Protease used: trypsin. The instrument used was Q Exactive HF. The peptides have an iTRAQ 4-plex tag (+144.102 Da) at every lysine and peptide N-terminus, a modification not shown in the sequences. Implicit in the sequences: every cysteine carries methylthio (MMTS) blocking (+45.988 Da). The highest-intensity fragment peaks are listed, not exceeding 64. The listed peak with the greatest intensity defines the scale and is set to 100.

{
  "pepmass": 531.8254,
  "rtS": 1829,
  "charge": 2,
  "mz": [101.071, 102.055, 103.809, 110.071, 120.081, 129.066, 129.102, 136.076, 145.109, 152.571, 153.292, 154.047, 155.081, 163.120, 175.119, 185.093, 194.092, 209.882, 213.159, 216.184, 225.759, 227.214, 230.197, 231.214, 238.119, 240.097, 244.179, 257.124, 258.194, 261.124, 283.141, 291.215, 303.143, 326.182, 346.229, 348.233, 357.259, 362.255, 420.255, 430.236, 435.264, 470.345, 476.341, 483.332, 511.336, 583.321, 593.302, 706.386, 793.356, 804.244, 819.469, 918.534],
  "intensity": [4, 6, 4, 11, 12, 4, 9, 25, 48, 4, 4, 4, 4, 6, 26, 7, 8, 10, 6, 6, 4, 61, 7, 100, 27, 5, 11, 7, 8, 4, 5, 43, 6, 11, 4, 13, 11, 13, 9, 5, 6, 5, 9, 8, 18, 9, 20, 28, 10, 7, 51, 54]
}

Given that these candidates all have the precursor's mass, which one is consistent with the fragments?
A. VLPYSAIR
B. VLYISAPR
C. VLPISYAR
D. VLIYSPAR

Answer: D

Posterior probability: 0.95
Peak annotations:
imm Y	136.076
whole tag	145.109
y1	175.119
a1	216.184
b1	244.179
y3-17	326.182
b2	357.259
y4	430.236
b3	470.345
y5	593.302
y6	706.386
y7	819.469